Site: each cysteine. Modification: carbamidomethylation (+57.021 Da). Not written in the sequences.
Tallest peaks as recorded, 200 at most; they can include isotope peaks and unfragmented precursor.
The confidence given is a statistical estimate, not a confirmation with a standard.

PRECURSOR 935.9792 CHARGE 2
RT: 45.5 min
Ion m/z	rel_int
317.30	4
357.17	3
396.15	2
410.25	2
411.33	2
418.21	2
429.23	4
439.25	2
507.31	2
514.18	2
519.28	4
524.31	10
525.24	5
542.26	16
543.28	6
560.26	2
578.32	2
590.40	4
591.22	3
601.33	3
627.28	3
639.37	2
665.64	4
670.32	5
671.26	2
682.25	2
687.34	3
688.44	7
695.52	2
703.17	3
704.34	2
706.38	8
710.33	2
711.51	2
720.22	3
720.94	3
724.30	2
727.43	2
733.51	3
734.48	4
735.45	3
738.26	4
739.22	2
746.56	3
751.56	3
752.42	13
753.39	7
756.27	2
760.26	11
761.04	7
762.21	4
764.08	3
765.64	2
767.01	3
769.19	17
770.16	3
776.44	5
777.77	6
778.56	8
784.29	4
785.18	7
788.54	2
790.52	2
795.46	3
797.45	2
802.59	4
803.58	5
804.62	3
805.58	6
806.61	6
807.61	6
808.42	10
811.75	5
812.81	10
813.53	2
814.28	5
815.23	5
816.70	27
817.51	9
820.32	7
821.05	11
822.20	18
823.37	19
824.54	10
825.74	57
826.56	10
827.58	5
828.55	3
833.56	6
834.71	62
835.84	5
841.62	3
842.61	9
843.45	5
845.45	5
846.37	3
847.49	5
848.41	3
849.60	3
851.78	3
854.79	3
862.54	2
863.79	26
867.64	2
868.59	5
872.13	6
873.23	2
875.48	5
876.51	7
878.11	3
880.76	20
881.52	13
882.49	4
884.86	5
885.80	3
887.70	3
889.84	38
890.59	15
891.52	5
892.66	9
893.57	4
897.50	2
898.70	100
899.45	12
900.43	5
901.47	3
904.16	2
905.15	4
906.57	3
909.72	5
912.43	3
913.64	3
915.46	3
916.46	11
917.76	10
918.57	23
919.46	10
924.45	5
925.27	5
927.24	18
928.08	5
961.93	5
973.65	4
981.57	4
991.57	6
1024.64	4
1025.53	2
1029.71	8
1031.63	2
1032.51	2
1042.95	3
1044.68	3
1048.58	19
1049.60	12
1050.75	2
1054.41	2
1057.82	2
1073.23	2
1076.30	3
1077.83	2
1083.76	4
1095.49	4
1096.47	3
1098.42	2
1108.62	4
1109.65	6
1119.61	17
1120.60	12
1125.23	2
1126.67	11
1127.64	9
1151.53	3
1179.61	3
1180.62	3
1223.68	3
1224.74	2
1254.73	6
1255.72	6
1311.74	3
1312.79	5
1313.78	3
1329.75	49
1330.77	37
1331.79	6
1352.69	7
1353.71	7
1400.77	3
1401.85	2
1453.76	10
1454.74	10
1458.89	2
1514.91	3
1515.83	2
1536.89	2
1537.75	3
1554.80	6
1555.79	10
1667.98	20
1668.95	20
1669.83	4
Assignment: LDQGGAPLAGTNKETTIQG, probability 99%
Mods: none
Formula: C78H131N23O30
Calculated mass: 1869.9432 Da
Precursor mass error: +0.3 ppm
From protein: Fructose-bisphosphate aldolase B (ALDOB, P05062)
Location: 109-127
Measured neutral mass: 1869.944 Da
Cleavage: one end was not made by the enzyme
Residues the ladder does not order: L1-D2
Identified fragments:
898.70  b18 2+
834.71  b17 2+
1329.75  y13
1330.77  y13 M+1
1668.95  b17 M+1
1667.98  b17
823.37  b9
1048.58  y10
927.24  parent-H2O 2+
822.20  y17 2+
1119.61  y11
542.26  b6
752.42  b8
1120.60  y11 M+1
1049.60  y10 M+1
1453.76  b15
524.31  b6-H2O
824.54  b9 M+1
1454.74  b15 M+1
1353.71  b14 M+1
1352.69  b14
753.39  b8 M+1
1554.80  b16
543.28  b6 M+1
991.57  y9
776.44  y7
981.57  b11
1095.49  b12
519.28  y5
734.48  b8-H2O
317.30  y3
1311.74  y13-H2O
1223.68  b13
357.17  b3
1514.91  y16
1096.47  b12 M+1
1400.77  y14
1537.75  b16-NH3
1224.74  b13 M+1
862.54  b10-H2O
639.37  b7
418.21  y4
1515.83  y16 M+1
1536.89  b16-H2O
1401.85  y14 M+1

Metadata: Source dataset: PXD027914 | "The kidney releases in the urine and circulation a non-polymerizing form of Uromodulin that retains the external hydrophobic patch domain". Taxon: Homo sapiens. The sample: method: Orbitrap Fusion Lumos, trypsin digest, CID. Digestion protease: trypsin. Which fragmentation method? CID. Fragment masses are of low resolution, good to about 0.5 m/z.